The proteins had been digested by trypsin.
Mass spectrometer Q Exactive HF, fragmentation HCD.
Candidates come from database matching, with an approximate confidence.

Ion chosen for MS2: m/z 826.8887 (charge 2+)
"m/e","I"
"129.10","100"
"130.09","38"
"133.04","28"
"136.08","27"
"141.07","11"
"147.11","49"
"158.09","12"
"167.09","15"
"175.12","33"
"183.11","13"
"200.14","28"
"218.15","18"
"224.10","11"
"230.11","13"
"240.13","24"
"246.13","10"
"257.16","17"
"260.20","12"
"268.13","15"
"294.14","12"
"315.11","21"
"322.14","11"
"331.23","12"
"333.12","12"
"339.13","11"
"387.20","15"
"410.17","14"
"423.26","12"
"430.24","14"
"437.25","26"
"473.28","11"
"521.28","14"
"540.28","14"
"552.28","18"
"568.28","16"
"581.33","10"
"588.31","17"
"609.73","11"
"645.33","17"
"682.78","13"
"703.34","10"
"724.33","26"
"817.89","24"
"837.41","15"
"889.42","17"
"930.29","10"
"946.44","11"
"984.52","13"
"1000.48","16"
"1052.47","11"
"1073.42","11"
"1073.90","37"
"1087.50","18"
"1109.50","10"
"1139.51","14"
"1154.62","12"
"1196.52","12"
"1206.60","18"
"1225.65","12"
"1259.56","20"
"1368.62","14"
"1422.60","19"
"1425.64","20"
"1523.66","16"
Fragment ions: y1+ +R = 175.12, y5+ = 588.31, y6+ +D = 703.34, y7+ +W = 889.42, y9+ +SY = 1139.51, y11+ +TQ = 1368.62, b2-NH3+ = 268.13, a1+ = 158.09, a2+ = 257.16, p-H2O++ = 817.89, imm(Y) = 136.08
Interpretation: (cam)-QVTQSYWDTNPTR - toss-up